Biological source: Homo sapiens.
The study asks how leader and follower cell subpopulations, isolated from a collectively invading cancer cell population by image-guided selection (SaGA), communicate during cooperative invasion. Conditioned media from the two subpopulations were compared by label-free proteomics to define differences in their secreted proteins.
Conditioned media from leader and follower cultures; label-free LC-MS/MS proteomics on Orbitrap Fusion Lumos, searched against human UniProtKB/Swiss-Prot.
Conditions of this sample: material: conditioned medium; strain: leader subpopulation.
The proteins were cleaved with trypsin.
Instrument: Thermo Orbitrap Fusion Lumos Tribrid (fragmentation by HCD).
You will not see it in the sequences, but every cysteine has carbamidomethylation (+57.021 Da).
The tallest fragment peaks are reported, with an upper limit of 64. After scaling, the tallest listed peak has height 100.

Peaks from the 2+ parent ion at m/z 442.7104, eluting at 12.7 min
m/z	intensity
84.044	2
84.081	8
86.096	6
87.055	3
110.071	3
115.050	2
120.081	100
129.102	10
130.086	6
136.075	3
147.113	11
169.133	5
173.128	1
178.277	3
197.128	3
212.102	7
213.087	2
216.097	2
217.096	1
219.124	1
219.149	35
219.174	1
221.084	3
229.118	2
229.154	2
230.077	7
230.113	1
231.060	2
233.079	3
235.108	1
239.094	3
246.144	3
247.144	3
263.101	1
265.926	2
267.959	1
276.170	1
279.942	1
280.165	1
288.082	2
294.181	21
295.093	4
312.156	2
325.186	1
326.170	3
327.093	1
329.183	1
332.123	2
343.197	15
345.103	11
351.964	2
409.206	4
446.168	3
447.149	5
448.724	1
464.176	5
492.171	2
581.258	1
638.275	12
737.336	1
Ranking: {"FVGGDDFK": "near certain, 99%"}
Formula: C41H57N9O13; Bond coverage: 6 of 7; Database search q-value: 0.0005; Species: Homo sapiens; Measured neutral mass: 883.406 Da; Cleavage: one end was not made by the enzyme; Order taken from the database: G4-D5
Fragment matches: 147.11 (y1), 294.18 (y2), 409.21 (y3), 581.26 (y5), 638.28 (y6), 737.34 (y7), 247.14 (b2), 129.10 (y1-H2O), 130.09 (y1-NH3), 219.15 (a2), 276.17 (a3), 87.06 (int. GG-CO), 115.05 (int. GG), 230.08 (int. GGD), 231.06 (int. DD), 235.11 (int. DF-CO), 263.10 (int. DF), 288.08 (int. GDD), 345.10 (int. GGDD), 84.08 (Imm-K-NH3), 120.08 (Imm-F)